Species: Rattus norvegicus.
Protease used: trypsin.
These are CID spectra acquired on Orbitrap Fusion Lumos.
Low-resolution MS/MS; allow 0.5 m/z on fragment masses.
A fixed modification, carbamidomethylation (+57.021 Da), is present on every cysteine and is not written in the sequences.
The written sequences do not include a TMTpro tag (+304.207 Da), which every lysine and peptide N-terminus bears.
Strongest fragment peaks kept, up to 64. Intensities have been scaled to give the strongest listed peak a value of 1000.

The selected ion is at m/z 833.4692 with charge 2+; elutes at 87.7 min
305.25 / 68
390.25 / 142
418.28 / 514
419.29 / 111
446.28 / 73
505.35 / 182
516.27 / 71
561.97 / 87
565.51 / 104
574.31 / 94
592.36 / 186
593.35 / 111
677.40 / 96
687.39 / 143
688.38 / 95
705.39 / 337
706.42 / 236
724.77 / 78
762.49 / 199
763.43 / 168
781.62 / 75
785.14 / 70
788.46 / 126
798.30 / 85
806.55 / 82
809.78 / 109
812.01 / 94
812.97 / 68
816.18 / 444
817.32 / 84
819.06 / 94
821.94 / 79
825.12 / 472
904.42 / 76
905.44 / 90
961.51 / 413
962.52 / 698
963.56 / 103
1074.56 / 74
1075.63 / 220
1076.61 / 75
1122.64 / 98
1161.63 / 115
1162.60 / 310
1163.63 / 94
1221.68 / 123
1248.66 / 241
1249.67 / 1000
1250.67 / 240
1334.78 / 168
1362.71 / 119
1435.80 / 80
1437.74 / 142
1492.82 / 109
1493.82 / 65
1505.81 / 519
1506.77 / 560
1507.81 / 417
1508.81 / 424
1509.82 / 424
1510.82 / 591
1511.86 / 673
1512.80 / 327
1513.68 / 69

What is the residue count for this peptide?
13 residues long.

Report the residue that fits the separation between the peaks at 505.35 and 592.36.
Gap 87.01: serine (S), residue mass 87.03.

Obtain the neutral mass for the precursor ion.
It comes to 1664.924 Da, via (m/z − 1.00728) × 2.

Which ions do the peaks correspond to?
390.25 (a1) | 418.28 (b1) | 419.29 (b1 isotope) | 446.28 (y4) | 505.35 (b2) | 574.31 (b3-H2O) | 592.36 (b3) | 677.40 (a4) | 687.39 (y6-H2O or b4-H2O) | 705.39 (y6) | 762.49 (b5) | 904.42 (y8) | 961.51 (y9) | 1074.56 (y10) | 1161.63 (y11) | 1248.66 (y12)

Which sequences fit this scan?
LSSLGAQCVIASR - secure